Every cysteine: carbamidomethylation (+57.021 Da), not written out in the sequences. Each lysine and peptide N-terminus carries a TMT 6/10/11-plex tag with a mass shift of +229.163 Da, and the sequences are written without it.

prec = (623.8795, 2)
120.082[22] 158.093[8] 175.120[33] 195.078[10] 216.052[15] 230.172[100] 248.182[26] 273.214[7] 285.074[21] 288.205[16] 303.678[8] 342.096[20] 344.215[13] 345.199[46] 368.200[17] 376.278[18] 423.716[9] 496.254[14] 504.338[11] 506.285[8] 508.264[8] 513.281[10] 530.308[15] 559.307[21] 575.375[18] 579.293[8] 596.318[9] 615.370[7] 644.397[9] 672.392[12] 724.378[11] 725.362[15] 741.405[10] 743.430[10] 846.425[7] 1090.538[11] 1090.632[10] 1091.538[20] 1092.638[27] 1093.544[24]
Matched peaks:
m/z 230.172: whole tag
m/z 559.307: b(3)
m/z 376.278: y(1)
m/z 575.375: y(3)
m/z 344.215: b(1)
m/z 672.392: b(4)
m/z 504.338: y(2)
m/z 743.430: b(5)
m/z 644.397: a(4)
m/z 615.370: p-17^2
Match: NTNIAQK
Confidence: secure, 99%
Modifications: only the fixed ones
Chemical formula: C48[13C]8H97N13[15N]2O16
Matched intensity: 32%
Bonds covered: 5 of 6
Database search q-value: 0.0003
Observed mass: 1245.744 Da
Residues whose order the peaks leave open: T2-N3

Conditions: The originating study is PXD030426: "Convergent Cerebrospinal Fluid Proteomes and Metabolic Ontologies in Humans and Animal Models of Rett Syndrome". Species in the dataset: Homo sapiens and Rattus norvegicus. The peptides come from proteins digested with trypsin. The spectra come from Orbitrap Fusion Lumos, and fragmentation was by HCD.